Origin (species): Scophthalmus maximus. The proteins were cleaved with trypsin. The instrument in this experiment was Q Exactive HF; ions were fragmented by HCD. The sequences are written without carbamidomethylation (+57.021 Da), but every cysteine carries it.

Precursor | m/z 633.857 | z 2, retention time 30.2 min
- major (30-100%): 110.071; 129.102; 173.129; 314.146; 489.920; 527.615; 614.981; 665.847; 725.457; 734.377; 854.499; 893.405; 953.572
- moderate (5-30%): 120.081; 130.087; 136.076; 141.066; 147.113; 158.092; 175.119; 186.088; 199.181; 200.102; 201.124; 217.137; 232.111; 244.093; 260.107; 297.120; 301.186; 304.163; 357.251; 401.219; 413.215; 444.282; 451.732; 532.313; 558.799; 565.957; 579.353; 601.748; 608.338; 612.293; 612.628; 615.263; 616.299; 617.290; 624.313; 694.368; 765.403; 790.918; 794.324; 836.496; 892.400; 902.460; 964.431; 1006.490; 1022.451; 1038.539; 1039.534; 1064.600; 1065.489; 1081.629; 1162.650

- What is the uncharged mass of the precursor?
  1265.699 Da, found by subtracting 1.00728 from the m/z and multiplying the difference by 2.

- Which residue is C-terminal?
  Residue: lysine (K).

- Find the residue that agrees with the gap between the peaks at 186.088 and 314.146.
  A residue mass of 128.059, that of glutamine (Q), matches the observed gap of 128.058.

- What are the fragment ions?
  147.113 y(1)
357.251 y(3)
444.282 y(4)
725.457 y(7)
854.499 y(8)
953.572 y(9)
1081.629 y(10)
186.088 b(2)
314.146 b(3)
413.215 b(4)
129.102 y(1)-H2O
130.087 y(1)-NH3
836.496 y(8)-H2O
1064.600 y(10)-NH3
532.313 y(10)-H2O++
297.120 b(3)-NH3
158.092 a(2)
579.353 PLASPL internal

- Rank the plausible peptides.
  1) NAQVEPLASPLK [0.99]